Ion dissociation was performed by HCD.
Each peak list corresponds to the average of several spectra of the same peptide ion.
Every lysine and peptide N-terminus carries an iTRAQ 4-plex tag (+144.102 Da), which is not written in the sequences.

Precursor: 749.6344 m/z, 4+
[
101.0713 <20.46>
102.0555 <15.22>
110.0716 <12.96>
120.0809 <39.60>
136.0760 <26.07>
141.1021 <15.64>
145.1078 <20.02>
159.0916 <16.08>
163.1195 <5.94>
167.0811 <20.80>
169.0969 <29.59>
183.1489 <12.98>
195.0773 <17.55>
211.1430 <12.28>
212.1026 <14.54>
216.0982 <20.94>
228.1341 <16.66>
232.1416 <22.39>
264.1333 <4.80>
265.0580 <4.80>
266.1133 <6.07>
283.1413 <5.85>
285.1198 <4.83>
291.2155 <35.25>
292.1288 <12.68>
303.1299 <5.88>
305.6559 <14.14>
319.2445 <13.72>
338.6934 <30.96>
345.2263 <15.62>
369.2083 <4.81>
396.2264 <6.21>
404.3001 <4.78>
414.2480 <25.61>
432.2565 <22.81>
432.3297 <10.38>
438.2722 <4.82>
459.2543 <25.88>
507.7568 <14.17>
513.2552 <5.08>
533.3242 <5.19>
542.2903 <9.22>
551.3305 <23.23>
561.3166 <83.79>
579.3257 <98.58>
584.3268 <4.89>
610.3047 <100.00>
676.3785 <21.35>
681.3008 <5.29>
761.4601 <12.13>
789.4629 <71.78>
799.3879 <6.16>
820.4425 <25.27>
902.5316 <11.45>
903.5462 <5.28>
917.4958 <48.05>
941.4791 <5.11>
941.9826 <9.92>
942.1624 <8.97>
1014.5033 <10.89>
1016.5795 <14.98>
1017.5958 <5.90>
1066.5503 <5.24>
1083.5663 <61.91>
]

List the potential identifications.
SLSFPILNPALSQSSQPS[Phospho]PPLPGSHGR, almost certain

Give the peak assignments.
513.2552 y5; 610.3047 y6; 305.6559 y6(2+); 820.4425 y8; 917.4958 y9; 459.2543 y9(2+); 232.1416 b1; 345.2263 b2; 432.2565 b3; 579.3257 b4; 676.3785 b5; 789.4629 b6; 1016.5795 b8; 1083.5663 y11-H3PO4; 542.2903 y11-H3PO4(2+); 941.4791 y19-H3PO4(2+); 414.2480 b3-H2O; 561.3166 b4-H2O; 551.3305 a4; 761.4601 a6; 141.1021 PA-CO internal; 169.0969 PA internal; 183.1489 PI-CO internal; 211.1430 PI internal; 212.1026 NP internal; 216.0982 SQ internal; 228.1341 LN internal; 265.0580 PS[Phospho] internal; 283.1413 NPA internal; 285.1198 SQS-H2O internal; 303.1299 SQS internal; 369.2083 PALS internal; 396.2264 LNPA internal; 438.2722 PILN internal; 101.0713 imm(Q); 110.0716 imm(H); 120.0809 imm(F); 145.1078 intact tag; 941.9826 y19-H3PO4(2+) 13C; 1017.5958 b8 13C

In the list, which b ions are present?
b1, b2, b3, b4, b5, b6 and b8.

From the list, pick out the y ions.
y5, y6, y8 and y9.

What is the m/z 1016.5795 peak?
The peak at m/z 1016.5795 is the ion b8, which here means the first 8 residues (SLSFPILN), charge 1+.

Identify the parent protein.
RING finger protein 214 (Rnf214, Q8BFU3), residues 483 to 509.